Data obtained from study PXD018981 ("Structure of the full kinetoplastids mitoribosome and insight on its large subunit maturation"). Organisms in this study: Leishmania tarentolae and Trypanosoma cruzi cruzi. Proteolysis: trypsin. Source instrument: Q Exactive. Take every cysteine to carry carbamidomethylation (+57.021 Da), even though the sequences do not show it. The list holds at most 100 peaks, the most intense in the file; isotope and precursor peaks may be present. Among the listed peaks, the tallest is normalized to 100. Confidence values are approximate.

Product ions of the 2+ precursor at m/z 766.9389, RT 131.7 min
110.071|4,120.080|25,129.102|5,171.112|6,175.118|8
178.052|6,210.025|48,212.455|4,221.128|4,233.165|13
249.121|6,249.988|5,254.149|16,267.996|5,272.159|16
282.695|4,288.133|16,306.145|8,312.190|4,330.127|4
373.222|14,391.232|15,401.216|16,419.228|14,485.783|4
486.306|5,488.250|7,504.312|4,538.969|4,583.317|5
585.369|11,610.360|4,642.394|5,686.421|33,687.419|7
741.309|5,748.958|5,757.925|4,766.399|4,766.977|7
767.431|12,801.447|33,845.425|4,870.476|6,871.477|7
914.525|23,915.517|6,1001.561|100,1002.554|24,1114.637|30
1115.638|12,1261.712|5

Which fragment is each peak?
120.080 (imm. F), 171.112 (b2), 175.118 (y1), 221.128 (internal TF-CO), 249.121 (internal TF), 254.149 (b3-H2O), 272.159 (b3), 288.133 (internal GTF-H2O), 306.145 (internal GTF), 312.190 (internal TPL), 391.232 (a4), 401.216 (b4-H2O), 419.228 (b4), 585.369 (y5), 686.421 (y6), 687.419 (y6 M+1), 757.925 (prec-H2O(2+)), 801.447 (y7), 914.525 (y8), 1001.561 (y9), 1114.637 (y10), 1115.638 (y10 M+1), 1261.712 (y11)

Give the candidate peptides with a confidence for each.
IGTFISLDTPLVTR, probability 0.99

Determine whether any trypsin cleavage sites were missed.
No.

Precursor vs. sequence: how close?
The calculated m/z equals 766.9378; accordingly, the error equals +1.5 ppm.

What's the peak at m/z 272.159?
m/z 272.159 corresponds to b3, i.e. the first 3 residues (IGT), charge 1+.